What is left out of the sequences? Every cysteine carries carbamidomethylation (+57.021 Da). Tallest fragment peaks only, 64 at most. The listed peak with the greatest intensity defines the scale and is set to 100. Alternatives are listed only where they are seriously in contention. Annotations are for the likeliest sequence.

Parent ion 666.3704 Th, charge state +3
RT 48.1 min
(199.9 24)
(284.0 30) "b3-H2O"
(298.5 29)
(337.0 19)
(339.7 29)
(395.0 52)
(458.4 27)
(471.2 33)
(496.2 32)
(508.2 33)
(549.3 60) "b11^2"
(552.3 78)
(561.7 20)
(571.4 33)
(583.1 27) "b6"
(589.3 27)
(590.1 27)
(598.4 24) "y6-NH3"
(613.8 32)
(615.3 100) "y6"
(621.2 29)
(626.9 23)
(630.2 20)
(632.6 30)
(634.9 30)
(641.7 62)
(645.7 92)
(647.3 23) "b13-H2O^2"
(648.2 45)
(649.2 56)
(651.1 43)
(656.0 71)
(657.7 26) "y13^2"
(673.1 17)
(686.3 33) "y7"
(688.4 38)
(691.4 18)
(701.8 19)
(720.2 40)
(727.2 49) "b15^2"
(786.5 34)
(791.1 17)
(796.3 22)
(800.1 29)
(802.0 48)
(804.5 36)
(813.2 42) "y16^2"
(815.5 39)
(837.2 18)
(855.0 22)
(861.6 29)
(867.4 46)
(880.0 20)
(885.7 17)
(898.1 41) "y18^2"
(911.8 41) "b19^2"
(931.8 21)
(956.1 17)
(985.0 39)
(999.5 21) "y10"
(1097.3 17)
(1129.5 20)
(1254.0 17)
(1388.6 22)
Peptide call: MAVAPITQDAVTLAANAALR
Est. probability: 0.90
Mods: none
Formula: C86H149N25O27S
Backbone bonds with an ion: 10 of 19

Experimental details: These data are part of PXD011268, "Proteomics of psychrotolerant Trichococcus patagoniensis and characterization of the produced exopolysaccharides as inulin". Organism(s): Trichococcus patagoniensis. Sample conditions: strain: DSM 18806T; material: cells; treatment: growth at 0 °C; extract: French press lysate, in-gel tryptic digest; fraction: gel slice c. Peptides were generated by digestion with trypsin. Recorded with CID fragmentation (instrument: LTQ Orbitrap). MS2 resolution: low (0.5 m/z tolerance).